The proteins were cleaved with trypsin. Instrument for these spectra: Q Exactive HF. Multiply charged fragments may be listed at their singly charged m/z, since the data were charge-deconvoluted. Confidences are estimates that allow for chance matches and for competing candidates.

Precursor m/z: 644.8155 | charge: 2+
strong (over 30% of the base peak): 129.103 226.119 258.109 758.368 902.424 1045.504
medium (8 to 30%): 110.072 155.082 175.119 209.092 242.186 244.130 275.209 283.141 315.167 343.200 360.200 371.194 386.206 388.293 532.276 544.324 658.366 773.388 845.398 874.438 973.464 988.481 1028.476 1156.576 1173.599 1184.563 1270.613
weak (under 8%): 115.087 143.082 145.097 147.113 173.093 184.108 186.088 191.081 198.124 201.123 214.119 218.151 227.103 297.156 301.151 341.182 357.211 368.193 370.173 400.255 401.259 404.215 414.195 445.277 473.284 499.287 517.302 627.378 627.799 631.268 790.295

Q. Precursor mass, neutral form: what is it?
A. The m/z less the proton mass (1.00728), all multiplied by 2, is 1287.616 Da.

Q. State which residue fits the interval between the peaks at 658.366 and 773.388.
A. Gap of 115.022 observed, consistent with residue mass 115.027 for aspartate (D).

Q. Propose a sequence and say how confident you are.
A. DKGNTDNALGQR
How sure: almost certain

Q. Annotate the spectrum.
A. 175.119 is y1, 186.088 is int(NA), 226.119 is b2-H2O, 227.103 is b2-NH3, 244.130 is b2, 283.141 is b3-H2O, 301.151 is b3, 360.200 is y3, 473.284 is y4, 544.324 is y5, 631.268 is b6, 658.366 is y6, 773.388 is y7, 874.438 is y8, 988.481 is y9, 1028.476 is y10-NH3, 1045.504 is y10, 1156.576 is y11-NH3, 1173.599 is y11

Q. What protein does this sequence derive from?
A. D,D-dipeptide-binding periplasmic protein DdpA (ddpA1, A0ABY3YYQ5), residues 313 to 324.

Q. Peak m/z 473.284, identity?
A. Ion: y4. m/z: 473.284. Corresponds to the last 4 residues (LGQR), charge 1+.